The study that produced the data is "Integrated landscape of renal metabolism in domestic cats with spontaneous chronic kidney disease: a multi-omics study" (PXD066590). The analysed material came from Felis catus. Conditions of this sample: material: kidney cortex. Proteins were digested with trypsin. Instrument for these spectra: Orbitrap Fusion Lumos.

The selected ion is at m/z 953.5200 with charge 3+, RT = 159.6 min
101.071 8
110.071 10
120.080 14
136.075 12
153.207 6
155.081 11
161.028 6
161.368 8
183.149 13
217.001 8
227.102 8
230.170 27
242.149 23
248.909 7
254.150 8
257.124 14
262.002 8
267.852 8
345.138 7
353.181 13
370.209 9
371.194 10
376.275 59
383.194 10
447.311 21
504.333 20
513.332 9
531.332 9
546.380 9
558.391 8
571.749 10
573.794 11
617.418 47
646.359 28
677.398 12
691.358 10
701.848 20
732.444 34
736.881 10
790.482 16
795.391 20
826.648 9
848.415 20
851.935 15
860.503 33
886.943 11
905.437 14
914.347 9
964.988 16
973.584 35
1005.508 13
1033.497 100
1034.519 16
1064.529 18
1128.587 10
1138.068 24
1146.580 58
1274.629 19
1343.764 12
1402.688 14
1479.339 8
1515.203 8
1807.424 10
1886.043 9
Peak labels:
ion	m/z
y1 +K(+229.16)	376.275
y2 +Q	504.333
y3 +L	617.418
y4 +D	732.444
y5 +Q	860.503
y6 +L	973.584
y9 +QEI	1343.764
b3 +(+229.16)-STL	531.332
b4 +D	646.359
b6 +SD	848.415
b7 +G	905.437
b8 +Q	1033.497
b9 +I	1146.580
b10 +Q	1274.629
b11 +Q	1402.688
a8	1005.508
QI internal	242.149
QQ internal	257.124
LQE-H2O internal	353.181
QIQ internal	370.209
LQE internal	371.194
immonium Q	101.071
intact tag	230.170
Proposed peptides:
#1 (+229.16)-STLDSDGQIQQLQEILQDLQK(+229.16) (confidence 99%)
Precursor mass error: -2.0 ppm
Matched intensity: 57%
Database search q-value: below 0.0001
Protein: Retinoic acid induced 14 (RAI14, A0ABI7Y6W0)
Protein positions: 429-449
Species: Felis catus
Precursor neutral mass: 2857.538 Da
Order not fixed by the main ion series: S1-L3, S5-D6, Q13-I15